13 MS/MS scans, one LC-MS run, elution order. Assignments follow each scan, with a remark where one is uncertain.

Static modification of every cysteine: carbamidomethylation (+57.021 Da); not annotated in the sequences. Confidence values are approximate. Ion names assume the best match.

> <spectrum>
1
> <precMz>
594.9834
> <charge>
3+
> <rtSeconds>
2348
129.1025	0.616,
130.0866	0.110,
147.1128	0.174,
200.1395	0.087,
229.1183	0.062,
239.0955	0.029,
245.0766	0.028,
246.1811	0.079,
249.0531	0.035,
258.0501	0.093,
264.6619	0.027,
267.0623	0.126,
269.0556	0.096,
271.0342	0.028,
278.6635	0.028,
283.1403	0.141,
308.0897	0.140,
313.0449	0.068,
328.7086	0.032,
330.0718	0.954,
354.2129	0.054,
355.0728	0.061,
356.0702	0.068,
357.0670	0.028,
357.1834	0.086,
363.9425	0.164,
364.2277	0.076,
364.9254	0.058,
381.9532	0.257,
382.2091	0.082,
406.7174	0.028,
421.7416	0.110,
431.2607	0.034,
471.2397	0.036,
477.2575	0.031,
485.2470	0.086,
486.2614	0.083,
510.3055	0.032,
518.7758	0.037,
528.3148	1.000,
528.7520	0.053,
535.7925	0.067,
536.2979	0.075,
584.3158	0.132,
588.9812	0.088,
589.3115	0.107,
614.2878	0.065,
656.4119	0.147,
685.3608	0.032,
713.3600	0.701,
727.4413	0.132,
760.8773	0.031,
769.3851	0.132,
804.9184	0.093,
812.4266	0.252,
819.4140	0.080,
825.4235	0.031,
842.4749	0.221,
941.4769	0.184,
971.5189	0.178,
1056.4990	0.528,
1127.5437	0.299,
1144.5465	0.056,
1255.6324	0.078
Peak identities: 147.11 is y1 | 246.18 is y2 | 431.26 is y4 | 528.31 is y5 | 264.66 is y5++ | 656.41 is y6 | 328.71 is y6++ | 727.44 is y7 | 364.23 is y7++ | 842.47 is y8 | 421.74 is y8++ | 971.52 is y9 | 486.26 is y9++ | 535.79 is y10++ | 485.25 is b4 | 584.32 is b5 | 713.36 is b6 | 357.18 is b6++ | 812.43 is b7 | 406.72 is b7++ | 941.48 is b8 | 471.24 is b8++ | 1056.50 is b9 | 528.75 is b9++ | 1127.54 is b10 | 1255.63 is b11 | 769.39 is b14++ | 129.10 is y1-H2O | 130.09 is y1-NH3 | 477.26 is y9-H2O++ | 760.88 is b14-NH3++ | 685.36 is a6 | 588.98 is p-H2O+++ | 589.31 is p-NH3+++ | 200.14 is int AK | 229.12 is int VE | 245.08 is int ED | 283.14 is int PAN | 382.21 is int PANV | 536.30 is y10++ M+1
ID: VNRDVEVEDAKPANVK, probability 99%
Theoretical neutral mass: 1781.9272 Da
Error: +0.7 ppm
Matched intensity: 71%
Cleavages seen: 11 of 15

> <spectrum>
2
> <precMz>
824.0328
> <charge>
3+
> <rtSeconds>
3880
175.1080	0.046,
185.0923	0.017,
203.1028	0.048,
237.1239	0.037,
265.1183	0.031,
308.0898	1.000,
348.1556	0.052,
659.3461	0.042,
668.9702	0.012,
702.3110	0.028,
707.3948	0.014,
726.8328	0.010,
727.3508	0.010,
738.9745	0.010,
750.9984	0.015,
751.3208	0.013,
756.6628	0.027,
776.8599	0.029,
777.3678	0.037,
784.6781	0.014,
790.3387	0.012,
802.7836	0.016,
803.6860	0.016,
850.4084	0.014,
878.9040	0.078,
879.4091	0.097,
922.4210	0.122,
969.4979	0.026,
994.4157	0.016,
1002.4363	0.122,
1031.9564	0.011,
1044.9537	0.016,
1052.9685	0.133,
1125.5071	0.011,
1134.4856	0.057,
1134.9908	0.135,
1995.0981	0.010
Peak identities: 707.39 is y5 | 969.50 is y7 | 776.86 is y12++ | 878.90 is y14++ | 922.42 is y15++ | 1002.44 is y16++ | 1052.97 is y17++ | 702.31 is y17+++ | 1134.49 is y18++ | 756.66 is y18+++ | 203.10 is b2 | 185.09 is b2-H2O | 348.16 is b3-H2O | 175.11 is a2 | 777.37 is y12++ M+1 | 879.41 is y14++ M+1 | 1134.99 is y18++ M+1
ID: TTYTCSGFTTHEDFDRYVNR, probability 90%
Theoretical neutral mass: 2469.0655 Da
Error: +4.5 ppm
Matched intensity: 45%
Cleavages seen: 8 of 19
From protein: Putative extracellular matrix protein slit (A0A4D5S0L0)
Location: 31-50

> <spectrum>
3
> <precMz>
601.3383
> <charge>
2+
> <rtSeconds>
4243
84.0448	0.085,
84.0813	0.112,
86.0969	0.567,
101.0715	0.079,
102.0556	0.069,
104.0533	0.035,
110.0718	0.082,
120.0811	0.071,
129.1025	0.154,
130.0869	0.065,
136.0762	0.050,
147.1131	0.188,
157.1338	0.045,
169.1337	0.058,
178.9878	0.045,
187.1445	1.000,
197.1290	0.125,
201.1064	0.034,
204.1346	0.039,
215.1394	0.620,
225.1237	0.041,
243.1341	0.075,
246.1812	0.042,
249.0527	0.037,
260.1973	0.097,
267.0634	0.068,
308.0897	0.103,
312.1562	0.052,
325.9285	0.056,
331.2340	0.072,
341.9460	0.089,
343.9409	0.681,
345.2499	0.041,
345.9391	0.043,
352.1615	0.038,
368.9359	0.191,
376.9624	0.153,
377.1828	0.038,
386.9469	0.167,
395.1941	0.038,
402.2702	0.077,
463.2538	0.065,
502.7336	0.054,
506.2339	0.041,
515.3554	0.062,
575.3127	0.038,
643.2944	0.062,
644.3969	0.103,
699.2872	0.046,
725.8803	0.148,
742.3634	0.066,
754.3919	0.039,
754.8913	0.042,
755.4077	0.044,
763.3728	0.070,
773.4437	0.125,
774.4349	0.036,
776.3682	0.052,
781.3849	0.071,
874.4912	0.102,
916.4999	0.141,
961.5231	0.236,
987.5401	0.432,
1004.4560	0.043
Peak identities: 147.11 is y1 | 246.18 is y2 | 345.25 is y3 | 916.50 is y8 | 987.54 is y9 | 215.14 is b2 | 129.10 is y1-H2O | 130.09 is y1-NH3 | 197.13 is b2-H2O | 187.14 is a2 | 84.04 is Imm-E-H2O | 84.08 is Imm-K-NH3 | 86.10 is Imm-L/I | 102.06 is Imm-E
ID: TLADEDVLVVK, probability 99%
Theoretical neutral mass: 1200.6602 Da
Error: +1.6 ppm
Matched intensity: 46%
Cleavages seen: 5 of 10
From protein: Protein disulfide-isomerase (8024633, B7P4U1)
Location: 406-416
Further peaks fit a co-eluting peptide: ELSTEELAALK, charge 2, m/z 602.33; its peaks: 243.13 is b2 | 260.20 is y2 | 331.23 is y3 | 402.27 is y4 | 515.36 is y5 | 644.40 is y6 | 773.44 is y7 | 874.49 is y8 | 961.52 is y9

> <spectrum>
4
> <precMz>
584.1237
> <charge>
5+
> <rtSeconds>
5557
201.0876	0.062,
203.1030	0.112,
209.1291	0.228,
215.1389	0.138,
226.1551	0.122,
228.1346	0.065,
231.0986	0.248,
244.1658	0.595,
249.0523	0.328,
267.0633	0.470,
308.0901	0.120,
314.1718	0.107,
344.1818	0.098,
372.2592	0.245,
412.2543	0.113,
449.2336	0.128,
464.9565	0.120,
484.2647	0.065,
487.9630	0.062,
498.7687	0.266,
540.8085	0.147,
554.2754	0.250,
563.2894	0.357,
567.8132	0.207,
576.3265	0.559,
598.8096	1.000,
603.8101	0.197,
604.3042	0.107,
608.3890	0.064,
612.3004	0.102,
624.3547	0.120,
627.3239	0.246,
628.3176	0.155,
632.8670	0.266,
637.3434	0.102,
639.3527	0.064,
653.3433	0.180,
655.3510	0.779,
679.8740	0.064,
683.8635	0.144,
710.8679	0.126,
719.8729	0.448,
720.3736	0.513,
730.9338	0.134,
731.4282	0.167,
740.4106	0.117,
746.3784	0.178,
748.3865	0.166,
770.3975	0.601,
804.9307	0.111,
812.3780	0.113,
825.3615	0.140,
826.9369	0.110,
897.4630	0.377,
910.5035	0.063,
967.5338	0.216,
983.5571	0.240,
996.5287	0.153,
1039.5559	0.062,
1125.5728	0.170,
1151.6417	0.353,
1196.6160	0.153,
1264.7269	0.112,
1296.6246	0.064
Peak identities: 244.17 is y2 | 372.26 is y3 | 608.39 is y5 | 897.46 is y7 | 449.23 is y7++ | 996.53 is y8 | 498.77 is y8++ | 1125.57 is y9 | 563.29 is y9++ | 1196.62 is y10 | 598.81 is y10++ | 655.35 is y11++ | 719.87 is y12++ | 770.40 is y13++ | 826.94 is y14++ | 967.53 is y17++ | 412.25 is b4 | 983.56 is b9 | 540.81 is b10++ | 1151.64 is b11 | 576.33 is b11++ | 1264.73 is b12 | 632.87 is b12++ | 226.16 is y2-H2O | 710.87 is y12-H2O++ | 567.81 is b11-NH3++ | 624.35 is b12-NH3++ | 730.93 is b14-H2O++ | 201.09 is int AE | 203.10 is int TE-CO | 215.14 is int LT | 228.13 is int LN | 231.10 is int TE | 314.17 is int ELA | 344.18 is int LTE | 720.37 is y12++ M+1
ID: LALNLKENSPALLTELAEVCEHVKPK, probability 99%
Theoretical neutral mass: 2915.5790 Da
Error: +1.1 ppm
Matched intensity: 69%
Cleavages seen: 15 of 25

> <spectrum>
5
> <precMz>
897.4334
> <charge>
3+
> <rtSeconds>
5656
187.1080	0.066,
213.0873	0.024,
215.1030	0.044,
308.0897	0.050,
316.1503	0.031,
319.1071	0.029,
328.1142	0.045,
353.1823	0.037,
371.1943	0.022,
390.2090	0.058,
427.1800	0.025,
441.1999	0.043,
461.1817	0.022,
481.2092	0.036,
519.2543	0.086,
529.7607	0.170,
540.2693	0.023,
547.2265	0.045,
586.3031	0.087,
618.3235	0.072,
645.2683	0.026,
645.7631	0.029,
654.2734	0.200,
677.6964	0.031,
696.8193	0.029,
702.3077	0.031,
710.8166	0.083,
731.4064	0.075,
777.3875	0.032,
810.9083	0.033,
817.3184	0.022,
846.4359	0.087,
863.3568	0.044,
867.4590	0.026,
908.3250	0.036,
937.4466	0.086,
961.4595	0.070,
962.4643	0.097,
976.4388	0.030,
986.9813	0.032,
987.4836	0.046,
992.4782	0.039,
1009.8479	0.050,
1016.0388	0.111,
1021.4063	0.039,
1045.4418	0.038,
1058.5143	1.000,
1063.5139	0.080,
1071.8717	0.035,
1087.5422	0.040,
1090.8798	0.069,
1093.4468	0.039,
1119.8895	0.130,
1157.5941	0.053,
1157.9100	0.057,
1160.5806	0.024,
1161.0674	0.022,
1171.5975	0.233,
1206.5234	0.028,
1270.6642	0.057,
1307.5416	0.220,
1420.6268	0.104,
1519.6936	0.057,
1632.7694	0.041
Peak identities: 390.21 is y4 | 519.25 is y5 | 618.32 is y6 | 731.41 is y7 | 846.44 is y8 | 961.46 is y9 | 1058.51 is y10 | 529.76 is y10++ | 1171.60 is y11 | 586.30 is y11++ | 1270.66 is y12 | 215.10 is b2 | 316.15 is b3 | 1045.44 is b10 | 1307.54 is b12 | 654.27 is b12++ | 1420.63 is b13 | 710.82 is b13++ | 1519.69 is b14 | 1632.77 is b15 | 427.18 is b4-H2O | 645.27 is b12-H2O++ | 645.76 is b12-NH3++ | 702.31 is b13-NH3++ | 187.11 is a2 | 213.09 is int PD | 328.11 is int PDD | 441.20 is int LPDD | 540.27 is int PDDLV
ID: DVTEGDGKNEFDLVLPDDLVEGSAR, probability 99%
Theoretical neutral mass: 2689.2719 Da
Error: +2.4 ppm
Matched intensity: 66%
Cleavages seen: 13 of 24

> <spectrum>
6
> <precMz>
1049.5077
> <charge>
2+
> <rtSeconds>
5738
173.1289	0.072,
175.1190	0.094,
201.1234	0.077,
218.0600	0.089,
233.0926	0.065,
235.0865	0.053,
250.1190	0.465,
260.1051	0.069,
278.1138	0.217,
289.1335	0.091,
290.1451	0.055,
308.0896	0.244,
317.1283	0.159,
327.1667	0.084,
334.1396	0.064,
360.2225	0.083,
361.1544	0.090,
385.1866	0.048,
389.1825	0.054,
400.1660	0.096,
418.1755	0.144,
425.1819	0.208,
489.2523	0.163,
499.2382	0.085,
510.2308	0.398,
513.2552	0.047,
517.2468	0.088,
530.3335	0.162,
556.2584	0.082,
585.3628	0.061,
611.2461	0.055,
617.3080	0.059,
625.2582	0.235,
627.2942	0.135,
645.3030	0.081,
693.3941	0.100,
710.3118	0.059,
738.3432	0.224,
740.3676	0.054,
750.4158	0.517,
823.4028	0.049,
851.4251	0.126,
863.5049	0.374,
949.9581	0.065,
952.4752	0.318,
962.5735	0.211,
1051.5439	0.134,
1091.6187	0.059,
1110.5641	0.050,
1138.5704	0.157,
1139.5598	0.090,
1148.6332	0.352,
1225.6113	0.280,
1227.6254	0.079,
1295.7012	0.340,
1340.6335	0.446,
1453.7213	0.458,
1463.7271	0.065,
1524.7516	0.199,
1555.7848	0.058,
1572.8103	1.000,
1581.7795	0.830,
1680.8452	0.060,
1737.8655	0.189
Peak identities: 175.12 is y1 | 290.15 is y2 | 510.23 is y4 | 625.26 is y5 | 738.34 is y6 | 851.43 is y7 | 952.48 is y8 | 1051.54 is y9 | 1138.57 is y10 | 1225.61 is y11 | 1340.63 is y12 | 1453.72 is y13 | 1524.75 is y14 | 1581.78 is y15 | 1680.85 is y16 | 1737.87 is y17 | 201.12 is b2 | 361.15 is b3 | 418.18 is b4 | 517.25 is b5 | 645.30 is b7 | 400.17 is b4-H2O | 499.24 is b5-H2O | 556.26 is b6-H2O | 627.29 is b7-H2O | 173.13 is a2 | 489.25 is a5 | 617.31 is a7 | 218.06 is int CG | 317.13 is int CGV
ID: SLCGVGALDSSVTLLDGYDR, probability 99%
Theoretical neutral mass: 2097.0048 Da
Error: -1.9 ppm
Matched intensity: 50%
Cleavages seen: 17 of 19

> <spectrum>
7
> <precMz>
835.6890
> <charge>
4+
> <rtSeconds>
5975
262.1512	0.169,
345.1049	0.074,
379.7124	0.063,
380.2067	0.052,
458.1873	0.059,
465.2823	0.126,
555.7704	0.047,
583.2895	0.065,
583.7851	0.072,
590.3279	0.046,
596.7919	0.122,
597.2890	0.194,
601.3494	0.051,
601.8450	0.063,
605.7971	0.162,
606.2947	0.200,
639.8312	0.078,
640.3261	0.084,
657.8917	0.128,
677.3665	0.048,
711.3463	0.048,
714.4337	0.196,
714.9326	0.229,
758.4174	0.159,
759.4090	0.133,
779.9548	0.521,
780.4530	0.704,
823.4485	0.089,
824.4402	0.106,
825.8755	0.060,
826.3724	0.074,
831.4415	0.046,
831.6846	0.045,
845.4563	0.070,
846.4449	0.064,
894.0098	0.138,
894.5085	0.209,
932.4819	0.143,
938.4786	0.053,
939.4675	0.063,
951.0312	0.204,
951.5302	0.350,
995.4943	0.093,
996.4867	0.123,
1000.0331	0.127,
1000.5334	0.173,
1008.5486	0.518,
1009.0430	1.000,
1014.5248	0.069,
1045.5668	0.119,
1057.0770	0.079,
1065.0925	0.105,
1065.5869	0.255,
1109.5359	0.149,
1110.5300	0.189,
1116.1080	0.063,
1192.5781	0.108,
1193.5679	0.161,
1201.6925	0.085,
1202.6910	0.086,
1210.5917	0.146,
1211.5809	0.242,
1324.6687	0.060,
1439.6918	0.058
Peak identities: 938.48 is y7 | 1211.58 is y9 | 606.29 is y9++ | 1439.69 is y11 | 1201.69 is b12 | 601.35 is b12++ | 951.03 is b19++ | 1000.53 is b20++ | 1193.57 is y9-H2O | 597.29 is y9-H2O++ | 711.35 is y11-H2O++ | 831.44 is p-NH3++++ | 951.53 is b19++ M+1 | 1202.69 is b12 M+1
ID: SGKGLGATFILRNTIEGQGVEICFELYNPR, probability 60% / other, probability 40%

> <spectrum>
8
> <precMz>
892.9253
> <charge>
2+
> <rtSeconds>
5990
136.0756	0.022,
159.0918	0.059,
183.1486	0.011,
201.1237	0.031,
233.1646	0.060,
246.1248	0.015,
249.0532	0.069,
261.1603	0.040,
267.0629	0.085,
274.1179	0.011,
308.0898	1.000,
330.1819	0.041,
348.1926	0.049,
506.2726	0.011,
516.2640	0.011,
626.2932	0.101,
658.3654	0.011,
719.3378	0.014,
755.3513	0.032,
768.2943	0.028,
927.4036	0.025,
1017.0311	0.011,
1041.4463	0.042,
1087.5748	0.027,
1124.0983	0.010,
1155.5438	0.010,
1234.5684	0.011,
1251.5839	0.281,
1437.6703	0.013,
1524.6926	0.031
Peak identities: 755.35 is y7 | 927.40 is y9 | 1041.45 is y10 | 1251.58 is y12 | 626.29 is y12++ | 1437.67 is y13 | 719.34 is y13++ | 1524.69 is y14 | 261.16 is b2 | 348.19 is b3 | 1234.57 is y12-NH3 | 330.18 is b3-H2O | 516.26 is b4-H2O | 233.16 is a2 | 159.09 is Imm-W
ID: FISWPLNGDMASFGSR, probability 90%
Theoretical neutral mass: 1783.8352 Da
Error: +0.5 ppm
Matched intensity: 37%
Cleavages seen: 6 of 15
From protein: Glutathione S-transferase (8040897, B7QGH2)
Location: 203-218

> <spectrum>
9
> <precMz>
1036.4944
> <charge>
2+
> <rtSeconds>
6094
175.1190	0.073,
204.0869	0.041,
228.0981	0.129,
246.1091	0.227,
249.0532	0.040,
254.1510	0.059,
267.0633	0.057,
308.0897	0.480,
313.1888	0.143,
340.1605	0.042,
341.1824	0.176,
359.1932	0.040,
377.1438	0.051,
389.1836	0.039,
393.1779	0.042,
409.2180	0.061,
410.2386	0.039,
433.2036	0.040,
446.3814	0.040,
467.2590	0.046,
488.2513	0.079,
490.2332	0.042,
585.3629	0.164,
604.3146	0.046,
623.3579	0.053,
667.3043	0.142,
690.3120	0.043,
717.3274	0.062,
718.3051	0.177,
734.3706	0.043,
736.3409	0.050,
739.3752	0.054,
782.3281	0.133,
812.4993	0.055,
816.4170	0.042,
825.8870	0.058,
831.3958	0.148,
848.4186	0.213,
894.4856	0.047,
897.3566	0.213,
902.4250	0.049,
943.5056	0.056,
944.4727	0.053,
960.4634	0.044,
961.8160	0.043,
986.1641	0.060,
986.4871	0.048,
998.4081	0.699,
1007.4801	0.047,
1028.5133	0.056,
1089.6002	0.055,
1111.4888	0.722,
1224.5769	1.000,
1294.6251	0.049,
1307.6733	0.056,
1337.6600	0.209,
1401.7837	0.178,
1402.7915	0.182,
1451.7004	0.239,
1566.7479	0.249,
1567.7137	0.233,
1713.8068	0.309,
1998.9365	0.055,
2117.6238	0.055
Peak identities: 175.12 is y1 | 409.22 is y3 | 667.30 is y5 | 782.33 is y6 | 897.36 is y7 | 998.41 is y8 | 1111.49 is y9 | 1224.58 is y10 | 1337.66 is y11 | 1451.70 is y12 | 1566.75 is y13 | 1713.81 is y14 | 246.11 is b3 | 359.19 is b4 | 848.42 is b8 | 228.10 is b3-H2O | 341.18 is b4-H2O | 488.25 is b5-H2O | 717.33 is b7-H2O | 718.31 is b7-NH3 | 831.40 is b8-NH3 | 944.47 is b9-NH3 | 377.14 is int FDN | 490.23 is int IFDN
ID: SGTIFDNILLTDDEEYAR, probability 99%
Theoretical neutral mass: 2070.9746 Da
Error: -0.2 ppm
Matched intensity: 64%
Cleavages seen: 13 of 17

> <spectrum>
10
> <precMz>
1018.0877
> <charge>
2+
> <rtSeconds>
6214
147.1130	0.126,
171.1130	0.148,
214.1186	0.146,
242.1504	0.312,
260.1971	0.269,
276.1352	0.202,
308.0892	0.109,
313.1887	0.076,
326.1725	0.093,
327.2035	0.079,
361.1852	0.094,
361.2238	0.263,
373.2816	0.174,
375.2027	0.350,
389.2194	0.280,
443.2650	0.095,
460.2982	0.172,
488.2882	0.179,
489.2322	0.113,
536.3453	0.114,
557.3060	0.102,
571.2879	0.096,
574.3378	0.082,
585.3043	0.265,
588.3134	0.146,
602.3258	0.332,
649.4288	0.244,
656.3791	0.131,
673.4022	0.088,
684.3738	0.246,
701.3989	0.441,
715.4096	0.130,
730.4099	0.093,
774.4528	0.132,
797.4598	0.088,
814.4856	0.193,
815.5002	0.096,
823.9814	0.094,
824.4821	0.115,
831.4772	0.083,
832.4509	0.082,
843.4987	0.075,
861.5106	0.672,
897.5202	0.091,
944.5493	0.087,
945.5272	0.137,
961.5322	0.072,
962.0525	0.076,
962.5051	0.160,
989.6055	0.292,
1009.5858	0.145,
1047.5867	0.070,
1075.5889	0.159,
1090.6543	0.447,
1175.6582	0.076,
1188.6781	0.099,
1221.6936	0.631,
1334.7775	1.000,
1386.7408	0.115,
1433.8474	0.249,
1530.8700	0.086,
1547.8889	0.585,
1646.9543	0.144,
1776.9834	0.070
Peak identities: 147.11 is y1 | 260.20 is y2 | 373.28 is y3 | 536.35 is y4 | 649.43 is y5 | 861.51 is y7 | 989.61 is y8 | 1090.65 is y9 | 1221.69 is y10 | 1334.78 is y11 | 1433.85 is y12 | 1547.89 is y13 | 774.45 is y13++ | 1646.95 is y14 | 823.98 is y14++ | 897.52 is y15++ | 171.11 is b2 | 242.15 is b3 | 389.22 is b4 | 488.29 is b5 | 602.33 is b6 | 701.40 is b7 | 814.49 is b8 | 945.53 is b9 | 1386.74 is b13 | 843.50 is y7-H2O | 1530.87 is y13-NH3 | 585.30 is b6-NH3 | 684.37 is b7-NH3 | 797.46 is b8-NH3 | 361.22 is a4 | 574.34 is a6 | 673.40 is a7 | 214.12 is int VN | 276.14 is int GAF | 313.19 is int VNV | 326.17 is int PDL | 327.20 is int NVL | 361.19 is int FVN | 375.20 is int GAFV | 489.23 is int PDLY | 824.48 is y14++ M+1
ID: IGAFVNVLMTKPDLYLLK, probability 99%
Theoretical neutral mass: 2034.1588 Da
Error: +1.0 ppm
Matched intensity: 81%
Cleavages seen: 15 of 17

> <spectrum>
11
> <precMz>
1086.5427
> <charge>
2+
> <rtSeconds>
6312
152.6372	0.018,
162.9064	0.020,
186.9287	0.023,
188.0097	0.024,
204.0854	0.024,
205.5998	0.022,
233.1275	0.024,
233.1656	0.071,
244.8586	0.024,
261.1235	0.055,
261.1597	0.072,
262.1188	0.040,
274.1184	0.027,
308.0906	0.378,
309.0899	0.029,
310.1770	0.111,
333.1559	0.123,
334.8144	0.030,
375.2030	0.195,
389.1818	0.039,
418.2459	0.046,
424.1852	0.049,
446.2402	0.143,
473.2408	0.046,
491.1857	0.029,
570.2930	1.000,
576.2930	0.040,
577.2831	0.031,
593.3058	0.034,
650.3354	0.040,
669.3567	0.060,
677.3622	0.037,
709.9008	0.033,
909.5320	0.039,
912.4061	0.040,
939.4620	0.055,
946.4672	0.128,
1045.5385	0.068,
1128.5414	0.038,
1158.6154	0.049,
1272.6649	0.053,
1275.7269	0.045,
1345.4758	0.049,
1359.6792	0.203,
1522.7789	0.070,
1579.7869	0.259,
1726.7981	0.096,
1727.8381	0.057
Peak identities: 310.18 is y2 | 473.24 is y3 | 570.29 is y4 | 669.36 is y5 | 946.47 is y7 | 1045.54 is y8 | 1158.62 is y9 | 1272.66 is y10 | 1579.79 is y13 | 261.16 is b2 | 375.20 is b3 | 446.24 is b4 | 593.31 is b5 | 650.34 is b6 | 233.17 is a2 | 418.25 is a4 | 233.13 is int PY-CO | 261.12 is int PY | 262.12 is int FN | 333.16 is int FNA | 424.19 is int PYY
ID: IFNAFGYSNLVNYVPYYK, probability 99%
Theoretical neutral mass: 2171.0728 Da
Error: -0.9 ppm
Matched intensity: 64%
Cleavages seen: 13 of 17

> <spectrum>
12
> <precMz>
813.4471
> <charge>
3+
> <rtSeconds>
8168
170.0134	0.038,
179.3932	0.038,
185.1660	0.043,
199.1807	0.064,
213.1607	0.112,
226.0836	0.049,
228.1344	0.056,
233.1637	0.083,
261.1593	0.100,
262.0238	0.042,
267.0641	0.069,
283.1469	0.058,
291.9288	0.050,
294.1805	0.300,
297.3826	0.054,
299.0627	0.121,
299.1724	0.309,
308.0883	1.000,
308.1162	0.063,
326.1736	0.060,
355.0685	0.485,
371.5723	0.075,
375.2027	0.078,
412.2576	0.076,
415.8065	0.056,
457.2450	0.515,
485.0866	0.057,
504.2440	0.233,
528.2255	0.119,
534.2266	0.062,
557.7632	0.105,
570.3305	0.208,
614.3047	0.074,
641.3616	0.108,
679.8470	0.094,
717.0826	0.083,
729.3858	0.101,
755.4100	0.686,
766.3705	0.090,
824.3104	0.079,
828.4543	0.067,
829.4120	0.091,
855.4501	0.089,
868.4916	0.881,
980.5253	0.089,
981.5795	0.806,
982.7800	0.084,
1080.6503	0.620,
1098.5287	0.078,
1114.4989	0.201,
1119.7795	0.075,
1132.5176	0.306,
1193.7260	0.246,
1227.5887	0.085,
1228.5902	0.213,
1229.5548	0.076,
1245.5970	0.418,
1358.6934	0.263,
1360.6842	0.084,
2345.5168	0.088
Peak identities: 294.18 is y2 | 457.25 is y3 | 570.33 is y4 | 641.36 is y5 | 755.41 is y6 | 868.49 is y7 | 981.58 is y8 | 1080.65 is y9 | 1193.73 is y10 | 261.16 is b2 | 375.20 is b3 | 504.24 is b4 | 829.41 is b7 | 1132.52 is b10 | 1245.60 is b11 | 1358.69 is b12 | 1114.50 is b10-H2O | 1227.59 is b11-H2O | 1228.59 is b11-NH3 | 233.16 is a2 | 185.17 is int LV-CO | 213.16 is int LV | 228.13 is int LN | 299.17 is int LNA | 326.17 is int PLD | 412.26 is int LLNA
ID: LFNEPLDSDTLLVLLNAIYFK, probability 99%
Theoretical neutral mass: 2437.3145 Da
Error: +2.1 ppm
Matched intensity: 65%
Cleavages seen: 14 of 20
From protein: Serpin-2, putative (8036358, B7Q5W3)
Location: 172-192

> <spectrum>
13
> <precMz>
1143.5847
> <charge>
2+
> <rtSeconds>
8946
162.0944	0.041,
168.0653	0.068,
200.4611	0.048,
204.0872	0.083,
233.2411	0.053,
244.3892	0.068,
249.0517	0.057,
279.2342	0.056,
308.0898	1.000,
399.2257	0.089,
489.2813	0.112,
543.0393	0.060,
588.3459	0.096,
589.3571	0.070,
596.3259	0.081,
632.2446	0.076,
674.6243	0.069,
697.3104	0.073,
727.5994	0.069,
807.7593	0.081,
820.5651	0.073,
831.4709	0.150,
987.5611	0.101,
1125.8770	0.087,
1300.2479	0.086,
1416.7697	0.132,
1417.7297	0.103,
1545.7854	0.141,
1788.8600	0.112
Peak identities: 489.28 is y4 | 588.35 is y5 | 831.47 is y8 | 987.56 is y10 | 1416.77 is y15 | 1545.79 is y16 | 1788.86 is y18 | 399.23 is b4
ID: AVVEVNEEGTEAAGVSGVVVNTR, probability 90%
Theoretical neutral mass: 2285.1499 Da
Error: +2.2 ppm
Matched intensity: 28%
Cleavages seen: 8 of 22

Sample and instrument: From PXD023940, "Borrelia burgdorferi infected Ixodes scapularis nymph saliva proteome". Saliva collected into 2% pilocarpine-PBS; about 2 µg protein digested in-solution with trypsin in 2 M urea, reduced with TCEP, alkylated with iodoacetamide; nanoflow LC-MS/MS on a Q Exactive; spectral counting (NSAF). Sample conditions: organism: Ixodes scapularis; material: saliva. Enzymatic digestion was performed using trypsin. For these measurements the instrument was Q Exactive.